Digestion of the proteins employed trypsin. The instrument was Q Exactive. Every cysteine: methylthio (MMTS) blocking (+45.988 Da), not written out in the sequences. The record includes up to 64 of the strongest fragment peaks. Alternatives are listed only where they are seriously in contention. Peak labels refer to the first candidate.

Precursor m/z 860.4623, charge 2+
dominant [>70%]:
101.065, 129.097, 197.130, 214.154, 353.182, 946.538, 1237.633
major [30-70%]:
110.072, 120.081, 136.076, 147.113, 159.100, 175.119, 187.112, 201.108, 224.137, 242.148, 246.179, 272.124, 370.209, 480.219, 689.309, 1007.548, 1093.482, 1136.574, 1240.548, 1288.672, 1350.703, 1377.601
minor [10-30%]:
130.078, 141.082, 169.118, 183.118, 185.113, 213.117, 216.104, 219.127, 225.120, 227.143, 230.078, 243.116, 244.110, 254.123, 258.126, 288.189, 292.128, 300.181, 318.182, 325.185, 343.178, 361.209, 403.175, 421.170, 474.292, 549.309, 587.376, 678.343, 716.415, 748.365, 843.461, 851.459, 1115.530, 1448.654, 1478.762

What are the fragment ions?
* 136.076 = imm. Y
* 147.113 = y1
* 214.154 = a2
* 224.137 = b2-H2O
* 225.120 = b2-NH3
* 242.148 = b2
* 246.179 = y2
* 353.182 = b3-NH3
* 361.209 = y3
* 370.209 = b3
* 421.170 = EYQ internal
* 474.292 = y4
* 587.376 = y5
* 716.415 = y6
* 851.459 = p-H2O²⁺
* 1007.548 = y8
* 1115.530 = b9-H2O
* 1136.574 = y9
* 1237.633 = y10
* 1350.703 = y11
* 1478.762 = y12

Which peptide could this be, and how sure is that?
QLQLTEYQELLDVK
How sure: 99%

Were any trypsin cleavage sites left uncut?
No missed cleavages.

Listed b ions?
b2 and b3.